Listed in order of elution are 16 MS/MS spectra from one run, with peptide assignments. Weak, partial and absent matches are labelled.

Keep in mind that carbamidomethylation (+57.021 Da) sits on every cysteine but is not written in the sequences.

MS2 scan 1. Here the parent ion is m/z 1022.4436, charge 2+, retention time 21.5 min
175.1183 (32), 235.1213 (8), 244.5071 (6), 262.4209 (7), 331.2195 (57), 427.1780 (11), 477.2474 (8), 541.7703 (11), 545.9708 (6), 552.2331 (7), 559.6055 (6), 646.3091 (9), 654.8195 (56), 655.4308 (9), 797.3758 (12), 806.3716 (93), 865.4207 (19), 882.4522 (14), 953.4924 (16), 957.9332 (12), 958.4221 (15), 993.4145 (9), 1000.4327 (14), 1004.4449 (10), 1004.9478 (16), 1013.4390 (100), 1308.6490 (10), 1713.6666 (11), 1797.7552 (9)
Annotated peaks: y1+ at 175.12, y2+ at 331.22, y7+ at 882.45, y8+ at 953.49, y9++ at 541.77, y11++ at 654.82, y14++ at 806.37, y17++ at 957.93, b16+ at 1713.67, y7-NH3+ at 865.42, y11-NH3++ at 646.31, y14-H2O++ at 797.38, precursor-H2O++ at 1013.44, PH internal at 235.12
Candidate: ETSDSSEPEEAPHTTDRR (high, 90%)

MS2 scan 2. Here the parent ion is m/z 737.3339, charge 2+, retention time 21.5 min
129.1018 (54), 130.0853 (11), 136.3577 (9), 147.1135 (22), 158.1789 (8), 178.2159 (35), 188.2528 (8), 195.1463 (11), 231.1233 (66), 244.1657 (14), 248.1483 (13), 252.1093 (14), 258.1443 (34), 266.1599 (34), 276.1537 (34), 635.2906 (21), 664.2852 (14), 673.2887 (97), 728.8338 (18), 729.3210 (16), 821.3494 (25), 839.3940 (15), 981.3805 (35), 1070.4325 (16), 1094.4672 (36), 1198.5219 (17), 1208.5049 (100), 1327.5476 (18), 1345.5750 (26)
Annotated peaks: y1+ at 147.11, y2+ at 276.15, y5+ at 635.29, y7+ at 821.35, y8+ at 981.38, y9+ at 1094.47, y10+ at 1208.50, y11+ at 1345.58, y11++ at 673.29, b2+ at 266.16, b7+ at 839.39, b10+ at 1198.52, b11+ at 1327.55, b11++ at 664.29, y1-H2O+ at 129.10, y1-NH3+ at 130.09, y2-H2O+ at 258.14, b2-H2O+ at 248.15, precursor-NH3++ at 728.83, HN internal at 252.11
Candidate: KHNLCGETEEEK (very high, 99%)

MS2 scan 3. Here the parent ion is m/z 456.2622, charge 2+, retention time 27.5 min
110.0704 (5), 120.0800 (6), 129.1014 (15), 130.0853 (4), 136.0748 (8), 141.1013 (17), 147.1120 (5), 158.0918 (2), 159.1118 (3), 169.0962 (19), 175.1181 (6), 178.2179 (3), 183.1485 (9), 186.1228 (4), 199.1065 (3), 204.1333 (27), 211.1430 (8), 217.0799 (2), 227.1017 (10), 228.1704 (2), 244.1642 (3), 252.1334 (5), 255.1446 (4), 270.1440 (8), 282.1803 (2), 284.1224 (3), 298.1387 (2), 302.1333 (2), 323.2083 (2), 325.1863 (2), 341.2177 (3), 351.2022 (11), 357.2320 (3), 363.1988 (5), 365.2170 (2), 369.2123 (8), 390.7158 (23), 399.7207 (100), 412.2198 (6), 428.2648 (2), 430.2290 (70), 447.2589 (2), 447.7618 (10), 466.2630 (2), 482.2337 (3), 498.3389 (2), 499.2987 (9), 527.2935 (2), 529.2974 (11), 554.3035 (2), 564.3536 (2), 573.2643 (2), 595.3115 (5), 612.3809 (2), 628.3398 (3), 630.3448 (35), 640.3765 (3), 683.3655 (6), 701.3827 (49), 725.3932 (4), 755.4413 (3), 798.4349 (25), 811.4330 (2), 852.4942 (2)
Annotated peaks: y1+ at 147.11, y2+ at 204.13, y4+ at 430.23, y5+ at 529.30, y6+ at 630.34, y7+ at 701.38, y8+ at 798.43, y8++ at 399.72, b2+ at 211.14, b3+ at 282.18, y1-H2O+ at 129.10, y1-NH3+ at 130.09, y2-H2O+ at 186.12, y4-H2O+ at 412.22, y7-H2O+ at 683.37, y8-H2O++ at 390.72, b4-H2O+ at 365.22, a2+ at 183.15, precursor-H2O++ at 447.26, PA-CO internal at 141.10, PA internal at 169.10, PE-CO internal at 199.11, PE internal at 227.10, PAT-H2O internal at 252.13, PAT internal at 270.14, PEG internal at 284.12, PATV internal at 369.21, PATVP internal at 466.26, PATVPE internal at 595.31
Candidate: IPATVPEGK (very high, 99%)

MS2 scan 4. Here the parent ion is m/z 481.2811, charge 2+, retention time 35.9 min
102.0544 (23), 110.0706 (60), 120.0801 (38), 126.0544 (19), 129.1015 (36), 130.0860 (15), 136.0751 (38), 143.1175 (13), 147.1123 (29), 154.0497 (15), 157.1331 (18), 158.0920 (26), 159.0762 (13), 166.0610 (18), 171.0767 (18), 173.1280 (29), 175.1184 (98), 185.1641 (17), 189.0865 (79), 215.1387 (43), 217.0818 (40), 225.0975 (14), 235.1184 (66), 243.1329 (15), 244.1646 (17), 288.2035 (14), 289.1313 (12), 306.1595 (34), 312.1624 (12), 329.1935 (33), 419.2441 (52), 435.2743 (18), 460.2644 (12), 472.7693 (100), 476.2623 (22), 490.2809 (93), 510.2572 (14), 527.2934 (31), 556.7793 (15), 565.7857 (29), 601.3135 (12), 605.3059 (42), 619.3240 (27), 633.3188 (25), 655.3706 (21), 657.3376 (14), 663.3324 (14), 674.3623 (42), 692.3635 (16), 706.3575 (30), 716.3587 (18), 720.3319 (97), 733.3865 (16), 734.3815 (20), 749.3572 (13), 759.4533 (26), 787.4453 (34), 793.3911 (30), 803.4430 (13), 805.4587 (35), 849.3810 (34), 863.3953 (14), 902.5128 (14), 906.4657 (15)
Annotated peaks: y1+ at 175.12, y2+ at 288.20, y3+ at 435.27, y5+ at 692.36, y6+ at 805.46, b4+ at 527.29, b5+ at 674.36, b6+ at 787.45, y1-NH3+ at 158.09, b5-NH3+ at 657.34, a6+ at 759.45, precursor-NH3++ at 472.77, Imm-E at 102.05, Imm-F at 120.08
Candidate: RLQEFLR (very high, 98%)
Another precursor seems to contribute: SEPHSLSSEALMR, charge 3, m/z 481.90; its peaks: b2+ at 217.08, y2+ at 306.16, y3+ at 419.24, y4+ at 490.28, y5+ at 619.32, y6+ at 706.36, y7+ at 793.39, y8+ at 906.47

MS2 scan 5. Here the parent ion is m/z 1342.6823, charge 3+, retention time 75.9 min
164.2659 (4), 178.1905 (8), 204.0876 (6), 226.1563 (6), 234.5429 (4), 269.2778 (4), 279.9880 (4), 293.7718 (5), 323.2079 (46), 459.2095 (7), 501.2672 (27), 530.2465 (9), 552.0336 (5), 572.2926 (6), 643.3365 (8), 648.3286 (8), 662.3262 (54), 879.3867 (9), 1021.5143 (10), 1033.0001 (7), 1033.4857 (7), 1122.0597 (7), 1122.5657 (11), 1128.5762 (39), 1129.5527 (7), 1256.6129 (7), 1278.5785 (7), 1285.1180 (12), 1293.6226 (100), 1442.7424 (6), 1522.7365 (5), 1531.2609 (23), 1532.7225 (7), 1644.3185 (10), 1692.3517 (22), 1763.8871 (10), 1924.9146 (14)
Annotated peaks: y4+ at 501.27, y5+ at 648.33, y10+ at 1278.58, y19++ at 1122.06, y27++ at 1531.26, y30++ at 1692.35, b4+ at 459.21, b5+ at 572.29, b6+ at 643.34, y27-NH3++ at 1522.74, PPK internal at 323.21, y19++ isotope at 1122.57
Candidate: LTDELAPPKPPLPEGEVPPPRPPPPEEKDEEFPEQK (low, 60%); alternatively another sequence or form (low, 40%)

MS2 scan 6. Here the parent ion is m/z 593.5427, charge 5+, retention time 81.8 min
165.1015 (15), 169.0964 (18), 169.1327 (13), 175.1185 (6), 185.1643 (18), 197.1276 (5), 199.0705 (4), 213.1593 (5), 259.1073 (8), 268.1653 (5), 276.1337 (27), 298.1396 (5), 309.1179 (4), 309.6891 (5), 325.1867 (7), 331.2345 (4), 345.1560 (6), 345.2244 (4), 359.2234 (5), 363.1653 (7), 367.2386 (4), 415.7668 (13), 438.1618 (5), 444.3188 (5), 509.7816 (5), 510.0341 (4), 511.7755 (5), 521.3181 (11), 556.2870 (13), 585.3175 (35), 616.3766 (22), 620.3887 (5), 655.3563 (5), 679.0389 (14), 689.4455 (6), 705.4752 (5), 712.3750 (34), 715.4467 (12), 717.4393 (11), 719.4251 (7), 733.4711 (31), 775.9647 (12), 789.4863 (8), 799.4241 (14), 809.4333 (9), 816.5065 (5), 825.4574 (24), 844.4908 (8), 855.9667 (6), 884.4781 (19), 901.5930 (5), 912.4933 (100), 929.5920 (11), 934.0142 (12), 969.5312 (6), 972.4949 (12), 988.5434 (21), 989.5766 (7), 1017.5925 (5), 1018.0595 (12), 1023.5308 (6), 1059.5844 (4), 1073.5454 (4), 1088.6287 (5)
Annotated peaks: y3+ at 331.23, y4+ at 444.32, y14++ at 799.42, y15++ at 855.97, y16++ at 884.48, y17++ at 934.01, y18++ at 969.53, y19++ at 1018.06, y19+++ at 679.04, b2+ at 213.16, b6+ at 620.39, b7+ at 733.47, b7++ at 367.24, b8++ at 415.77, b9+ at 929.59, y9-NH3+ at 1073.55, a2+ at 185.16, a7+ at 705.48, a9+ at 901.59, VPA internal at 268.17, PAVG internal at 325.19
Candidate: LVGRPPLPVPAVGIGTVHLHQHEDILAK (high, 90%)

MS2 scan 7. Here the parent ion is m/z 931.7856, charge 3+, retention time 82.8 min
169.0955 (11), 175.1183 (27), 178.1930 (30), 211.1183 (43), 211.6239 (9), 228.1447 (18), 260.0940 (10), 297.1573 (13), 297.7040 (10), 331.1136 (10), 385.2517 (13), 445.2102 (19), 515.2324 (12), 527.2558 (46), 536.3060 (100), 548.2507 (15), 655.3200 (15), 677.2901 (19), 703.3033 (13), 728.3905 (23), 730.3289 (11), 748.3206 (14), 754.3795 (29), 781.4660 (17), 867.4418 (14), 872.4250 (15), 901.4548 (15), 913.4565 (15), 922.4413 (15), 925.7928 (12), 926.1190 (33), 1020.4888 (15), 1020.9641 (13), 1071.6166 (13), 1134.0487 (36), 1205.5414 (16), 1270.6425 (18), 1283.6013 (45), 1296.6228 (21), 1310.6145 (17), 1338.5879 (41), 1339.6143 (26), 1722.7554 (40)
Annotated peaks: y1+ at 175.12, y3+ at 385.25, y9+ at 1071.62, y9++ at 536.31, y13++ at 728.39, y17++ at 1020.49, y19++ at 1134.05, y22++ at 1283.60, b2+ at 228.14, b5+ at 527.26, b6+ at 655.32, b7+ at 754.38, b8+ at 901.45, b11+ at 1338.59, b15+ at 1722.76, y7-NH3+ at 781.47, y11-NH3+ at 1270.64, b2-NH3+ at 211.12, precursor-H2O+++ at 925.79, precursor-NH3+++ at 926.12, PA internal at 169.10
Candidate: ARPSDQVFCYNPATDSWSAVRPLR (high, 90%)

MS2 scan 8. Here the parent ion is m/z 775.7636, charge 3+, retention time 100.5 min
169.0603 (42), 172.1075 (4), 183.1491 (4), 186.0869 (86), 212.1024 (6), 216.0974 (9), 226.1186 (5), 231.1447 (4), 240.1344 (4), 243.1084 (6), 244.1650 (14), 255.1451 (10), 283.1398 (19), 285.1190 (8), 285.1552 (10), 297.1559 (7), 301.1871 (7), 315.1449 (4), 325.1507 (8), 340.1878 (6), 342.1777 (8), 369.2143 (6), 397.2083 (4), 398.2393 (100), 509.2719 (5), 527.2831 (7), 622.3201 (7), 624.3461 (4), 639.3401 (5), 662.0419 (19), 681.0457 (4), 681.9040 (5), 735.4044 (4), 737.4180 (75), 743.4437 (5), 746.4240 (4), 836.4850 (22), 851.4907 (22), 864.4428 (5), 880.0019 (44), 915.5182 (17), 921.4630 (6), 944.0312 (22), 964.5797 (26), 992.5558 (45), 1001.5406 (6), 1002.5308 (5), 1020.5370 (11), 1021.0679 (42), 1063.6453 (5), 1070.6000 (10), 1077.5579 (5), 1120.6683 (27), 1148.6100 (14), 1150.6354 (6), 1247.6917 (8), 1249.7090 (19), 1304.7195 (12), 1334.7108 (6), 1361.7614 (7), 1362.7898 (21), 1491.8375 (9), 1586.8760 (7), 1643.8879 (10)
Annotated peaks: y2+ at 244.17, y3+ at 301.19, y4+ at 398.24, y5+ at 527.28, y7+ at 737.42, y7++ at 369.21, y8+ at 836.49, y9+ at 964.58, y10+ at 1063.65, y11+ at 1120.67, y12+ at 1249.71, y13+ at 1362.79, y13++ at 681.90, y14+ at 1491.84, y14++ at 746.42, y16++ at 851.49, y17++ at 880.00, y18++ at 915.52, y19++ at 944.03, y20++ at 992.56, y21++ at 1021.07, y21+++ at 681.05, y22++ at 1070.60, b2+ at 186.09, b3+ at 285.16, b4+ at 342.18, y5-H2O+ at 509.27, b2-NH3+ at 169.06, b4-NH3+ at 325.15, GPG internal at 212.10, PGA internal at 226.12, GPGA internal at 283.14, PLE internal at 340.19, GPLE internal at 397.21
Candidate: GQVGPGAGPLELEGVKVPLEPGPK (very high, 99%)
Another precursor seems to contribute: SQSVFSGNPSIWLK, charge 2, m/z 775.40; its peaks: b2+ at 216.10, y6+ at 743.44, y9+ at 1001.54, y10+ at 1148.61, y12+ at 1334.71

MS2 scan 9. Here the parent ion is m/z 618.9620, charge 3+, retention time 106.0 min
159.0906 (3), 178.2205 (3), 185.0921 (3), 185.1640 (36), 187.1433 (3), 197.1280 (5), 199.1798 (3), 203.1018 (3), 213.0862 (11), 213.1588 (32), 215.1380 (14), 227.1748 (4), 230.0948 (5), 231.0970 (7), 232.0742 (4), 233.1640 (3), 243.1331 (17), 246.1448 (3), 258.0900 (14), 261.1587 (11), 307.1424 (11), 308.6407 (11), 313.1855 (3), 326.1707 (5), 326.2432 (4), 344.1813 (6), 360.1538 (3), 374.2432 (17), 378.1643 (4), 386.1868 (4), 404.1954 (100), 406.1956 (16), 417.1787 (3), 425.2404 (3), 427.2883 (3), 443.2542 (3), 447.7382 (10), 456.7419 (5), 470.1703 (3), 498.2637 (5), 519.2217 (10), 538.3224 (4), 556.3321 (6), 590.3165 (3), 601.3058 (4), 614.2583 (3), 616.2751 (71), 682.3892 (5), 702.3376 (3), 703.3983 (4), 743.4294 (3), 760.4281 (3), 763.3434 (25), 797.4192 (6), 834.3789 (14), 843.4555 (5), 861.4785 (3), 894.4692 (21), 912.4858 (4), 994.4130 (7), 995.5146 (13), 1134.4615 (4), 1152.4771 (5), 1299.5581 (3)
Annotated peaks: y2+ at 307.14, y3+ at 404.20, y4+ at 519.22, y5+ at 616.28, y5++ at 308.64, y6+ at 763.34, y7+ at 834.38, y8+ at 994.41, y10+ at 1152.48, y11+ at 1299.56, b2+ at 213.16, b3+ at 326.24, b4+ at 427.29, b5+ at 556.33, b6+ at 703.40, b7+ at 760.43, y3-H2O+ at 386.19, y10-H2O+ at 1134.46, b5-H2O+ at 538.32, b8-H2O+ at 843.46, a2+ at 185.16, PD-CO internal at 185.09, IT-CO internal at 187.14, IT-H2O internal at 197.13, TE-CO internal at 203.10, PD internal at 213.09, IT internal at 215.14, PC-CO internal at 230.09, TE internal at 231.10, CA internal at 232.07, PC internal at 258.09, ITE-H2O internal at 326.17, ITE internal at 344.18, FPD internal at 360.15, TEF internal at 378.16, PDPC internal at 470.17
Candidate: IVITEFGTCAFPDPCK (very high, 99%)

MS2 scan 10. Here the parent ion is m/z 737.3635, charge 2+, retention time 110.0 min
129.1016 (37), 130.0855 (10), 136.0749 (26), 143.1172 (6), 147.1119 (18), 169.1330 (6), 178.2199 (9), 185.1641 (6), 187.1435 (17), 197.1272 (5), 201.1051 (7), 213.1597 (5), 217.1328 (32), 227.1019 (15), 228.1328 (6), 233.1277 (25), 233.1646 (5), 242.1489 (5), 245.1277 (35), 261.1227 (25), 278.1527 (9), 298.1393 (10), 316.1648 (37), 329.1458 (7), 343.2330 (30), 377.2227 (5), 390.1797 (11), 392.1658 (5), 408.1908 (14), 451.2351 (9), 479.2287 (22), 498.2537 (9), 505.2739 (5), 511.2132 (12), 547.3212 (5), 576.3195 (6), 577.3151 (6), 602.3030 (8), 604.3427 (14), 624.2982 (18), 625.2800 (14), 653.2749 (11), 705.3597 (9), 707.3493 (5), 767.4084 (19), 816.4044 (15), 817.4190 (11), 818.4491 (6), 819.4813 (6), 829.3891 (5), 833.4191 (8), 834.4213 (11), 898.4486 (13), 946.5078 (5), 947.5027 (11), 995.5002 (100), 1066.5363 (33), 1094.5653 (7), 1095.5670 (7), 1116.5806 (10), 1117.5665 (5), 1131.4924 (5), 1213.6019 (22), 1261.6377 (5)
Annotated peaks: y1+ at 147.11, y3+ at 343.23, y5+ at 547.32, y6+ at 604.34, y7+ at 767.41, y8+ at 898.45, y9+ at 995.50, y9++ at 498.25, y10+ at 1066.54, y11+ at 1213.60, b2+ at 261.12, b3+ at 408.19, b4+ at 479.23, b10+ at 1131.49, y1-H2O+ at 129.10, y1-NH3+ at 130.09, b3-H2O+ at 390.18, a2+ at 233.13, a4+ at 451.24, PV-CO internal at 169.13, PV internal at 197.13, PF-CO internal at 217.13, PF internal at 245.13, PFA internal at 316.16, PMY internal at 392.17, PMYGGF internal at 653.27, Imm-Y at 136.07
Candidate: YPFAPMYGGFPVK (very high, 99%)
Another precursor seems to contribute: TLKPGTMSPEAFLQEAQVMK, charge 3, m/z 736.05; its peaks: y2+ at 278.15, y3+ at 377.22, y5+ at 576.32, y6+ at 705.36, y7+ at 833.42

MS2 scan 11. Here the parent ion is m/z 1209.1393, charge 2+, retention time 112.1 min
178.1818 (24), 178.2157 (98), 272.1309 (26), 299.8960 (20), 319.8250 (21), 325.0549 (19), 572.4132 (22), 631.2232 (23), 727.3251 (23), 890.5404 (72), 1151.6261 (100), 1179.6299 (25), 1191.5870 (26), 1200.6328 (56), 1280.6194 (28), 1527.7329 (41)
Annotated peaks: y8+ at 890.54, y21++ at 1151.63, b2+ at 272.13, b14+ at 1527.73, precursor-NH3++ at 1200.63
Candidate: DRPFMGGQKPNLADLAVYGVLR (low, 60%); alternatively another sequence or form (low, 40%)

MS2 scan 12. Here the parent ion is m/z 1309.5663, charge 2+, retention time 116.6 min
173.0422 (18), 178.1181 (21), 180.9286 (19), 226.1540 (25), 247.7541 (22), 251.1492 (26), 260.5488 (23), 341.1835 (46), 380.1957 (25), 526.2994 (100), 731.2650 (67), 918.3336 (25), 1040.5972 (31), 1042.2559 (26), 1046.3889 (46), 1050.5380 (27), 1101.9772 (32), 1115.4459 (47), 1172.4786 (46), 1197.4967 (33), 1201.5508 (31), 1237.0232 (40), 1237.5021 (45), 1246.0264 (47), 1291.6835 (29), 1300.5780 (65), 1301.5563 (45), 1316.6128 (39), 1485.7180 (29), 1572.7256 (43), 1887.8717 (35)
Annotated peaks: y4+ at 526.30, y10+ at 1201.55, y13+ at 1485.72, y14+ at 1572.73, y16+ at 1887.87, b2+ at 226.15, b3+ at 341.18, b6+ at 731.27, b8+ at 1046.39, b19++ at 1115.45, y21-NH3++ at 1237.02, precursor-H2O++ at 1300.58, LH internal at 251.15
Candidate: KPDCDDWESGLNAMECALHLEK (high, 90%)

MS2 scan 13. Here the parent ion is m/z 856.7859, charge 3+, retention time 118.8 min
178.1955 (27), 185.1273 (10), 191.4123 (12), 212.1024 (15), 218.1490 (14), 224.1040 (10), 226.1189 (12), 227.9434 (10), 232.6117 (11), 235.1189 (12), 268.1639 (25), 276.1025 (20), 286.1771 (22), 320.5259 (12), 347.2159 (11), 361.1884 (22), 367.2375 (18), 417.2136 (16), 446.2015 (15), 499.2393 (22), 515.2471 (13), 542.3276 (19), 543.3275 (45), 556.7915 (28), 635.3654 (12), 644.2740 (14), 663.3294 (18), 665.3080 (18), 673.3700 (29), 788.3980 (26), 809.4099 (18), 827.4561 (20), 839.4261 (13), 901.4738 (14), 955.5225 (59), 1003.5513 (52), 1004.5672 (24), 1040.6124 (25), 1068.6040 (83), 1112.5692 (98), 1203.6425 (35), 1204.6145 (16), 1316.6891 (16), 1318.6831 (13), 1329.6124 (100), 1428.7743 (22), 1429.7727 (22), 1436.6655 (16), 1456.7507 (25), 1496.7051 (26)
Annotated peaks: y5+ at 542.33, y6+ at 673.37, y7+ at 788.40, y8+ at 901.47, y10+ at 1112.57, y10++ at 556.79, y12+ at 1316.69, b7+ at 827.46, b8+ at 955.52, b9+ at 1068.60, a9+ at 1040.61
Candidate: LTVLREDQLPSGFPNIDMGPQLK (high, 90%)

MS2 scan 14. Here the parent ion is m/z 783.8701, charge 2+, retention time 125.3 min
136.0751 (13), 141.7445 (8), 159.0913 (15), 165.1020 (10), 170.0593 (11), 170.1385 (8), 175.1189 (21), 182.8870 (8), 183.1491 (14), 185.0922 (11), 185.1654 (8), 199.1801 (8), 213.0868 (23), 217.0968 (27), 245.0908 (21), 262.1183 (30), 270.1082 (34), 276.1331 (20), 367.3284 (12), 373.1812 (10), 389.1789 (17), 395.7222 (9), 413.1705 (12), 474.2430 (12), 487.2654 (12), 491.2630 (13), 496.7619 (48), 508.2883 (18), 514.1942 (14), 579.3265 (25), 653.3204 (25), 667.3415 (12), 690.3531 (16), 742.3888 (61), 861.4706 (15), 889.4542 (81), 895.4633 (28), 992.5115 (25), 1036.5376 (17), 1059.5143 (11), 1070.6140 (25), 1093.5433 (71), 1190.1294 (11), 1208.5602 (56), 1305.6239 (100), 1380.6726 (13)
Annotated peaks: y1+ at 175.12, y4+ at 508.29, y5+ at 579.33, y6+ at 742.39, y7+ at 889.45, y8+ at 1036.54, y9+ at 1093.54, y10+ at 1208.56, y11+ at 1305.62, y11++ at 653.32, b2+ at 262.12, y4-NH3+ at 491.26, b2-NH3+ at 245.09, b5-NH3+ at 514.19, PD-CO internal at 185.09, PD internal at 213.09, PDG internal at 270.11, Imm-Y at 136.08
Candidate: FNPDGFFYAYVAR (very high, 99%)

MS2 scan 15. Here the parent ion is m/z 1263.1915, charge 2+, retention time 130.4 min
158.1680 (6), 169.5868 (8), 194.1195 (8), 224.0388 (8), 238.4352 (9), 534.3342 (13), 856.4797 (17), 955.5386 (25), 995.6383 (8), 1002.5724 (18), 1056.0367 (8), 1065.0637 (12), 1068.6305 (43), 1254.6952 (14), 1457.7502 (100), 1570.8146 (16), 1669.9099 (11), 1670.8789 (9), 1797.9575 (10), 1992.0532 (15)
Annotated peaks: y9+ at 1002.57, y13+ at 1457.75, y14+ at 1570.81, y15+ at 1669.91, y16+ at 1797.96, y18+ at 1992.05, y19++ at 1065.06, b5+ at 534.33, b8+ at 856.48, b9+ at 955.54, b10+ at 1068.63, y19-H2O++ at 1056.04, precursor-NH3++ at 1254.70
Candidate: IGLIHGHQVIPWGDMASLALLQR (high, 90%)

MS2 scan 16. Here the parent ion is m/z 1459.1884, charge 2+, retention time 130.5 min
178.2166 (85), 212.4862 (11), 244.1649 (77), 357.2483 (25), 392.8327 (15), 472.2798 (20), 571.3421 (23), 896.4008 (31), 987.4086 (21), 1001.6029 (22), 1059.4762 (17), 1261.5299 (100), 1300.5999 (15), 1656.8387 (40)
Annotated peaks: y2+ at 244.16, y3+ at 357.25, y4+ at 472.28, y5+ at 571.34, y9+ at 1001.60, y15+ at 1656.84, b9+ at 896.40, b10+ at 1059.48, b12+ at 1261.53, b19++ at 987.41
Candidate: (pyro)-QGKPQSATDYSDPDNVDDGLFIVDIPK (high, 90%)

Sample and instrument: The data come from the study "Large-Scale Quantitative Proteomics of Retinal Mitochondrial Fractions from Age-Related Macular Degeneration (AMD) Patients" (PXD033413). The sample material stems from Homo sapiens. Conditions of this sample: material: retinal pigment epithelium, organelle-enriched fraction; clinical group: early AMD (Minnesota Grading System stage 2). Enzymatic digestion was performed using trypsin. Acquisition was done on Orbitrap Fusion Lumos.